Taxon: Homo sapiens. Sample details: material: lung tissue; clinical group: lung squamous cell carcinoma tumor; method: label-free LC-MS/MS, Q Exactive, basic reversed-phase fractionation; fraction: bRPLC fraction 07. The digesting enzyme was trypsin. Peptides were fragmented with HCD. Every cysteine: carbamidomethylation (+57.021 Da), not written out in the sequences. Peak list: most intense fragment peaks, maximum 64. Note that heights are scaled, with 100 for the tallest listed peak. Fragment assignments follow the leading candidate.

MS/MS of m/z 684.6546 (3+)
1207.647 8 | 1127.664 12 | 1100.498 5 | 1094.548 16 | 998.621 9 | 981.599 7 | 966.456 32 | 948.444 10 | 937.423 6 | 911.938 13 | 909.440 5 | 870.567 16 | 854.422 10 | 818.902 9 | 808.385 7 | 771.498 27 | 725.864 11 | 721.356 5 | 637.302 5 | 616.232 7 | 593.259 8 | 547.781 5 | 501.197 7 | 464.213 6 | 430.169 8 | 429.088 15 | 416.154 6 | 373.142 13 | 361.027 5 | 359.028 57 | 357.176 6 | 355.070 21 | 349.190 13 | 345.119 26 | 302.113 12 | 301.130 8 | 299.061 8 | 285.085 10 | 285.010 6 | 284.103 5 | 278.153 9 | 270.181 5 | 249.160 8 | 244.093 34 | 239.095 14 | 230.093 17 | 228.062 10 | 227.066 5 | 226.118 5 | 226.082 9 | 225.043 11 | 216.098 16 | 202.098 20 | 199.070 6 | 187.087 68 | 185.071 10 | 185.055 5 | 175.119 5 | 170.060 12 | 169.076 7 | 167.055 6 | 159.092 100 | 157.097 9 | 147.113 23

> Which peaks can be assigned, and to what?
147.113  y1
278.153  y2
349.190  y3
464.213  y4
593.259  y5
721.356  y6
808.385  y7
909.440  y8
966.456  y9
1094.548  y10
547.781  y10++
725.864  y13++
818.902  y14++
854.422  y15++
911.938  y16++
230.093  b1
345.119  b2
416.154  b3
948.444  y9-H2O
202.098  a1
216.098  int(NE-CO)
226.082  int(NE-H2O)
244.093  int(NE)
301.130  int(WN)
357.176  int(NEL)
430.169  int(WNE)
159.092  immonium W

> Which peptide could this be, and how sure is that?
[Carbamyl]-WDAWNELKGTSKEDAMK, 99%

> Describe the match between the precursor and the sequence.
The deviation from the calculated m/z of 684.6546 is +0.1 ppm.

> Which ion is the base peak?
The ion immonium W gives the peak at m/z 159.092; it corresponds to the immonium ion of tryptophan.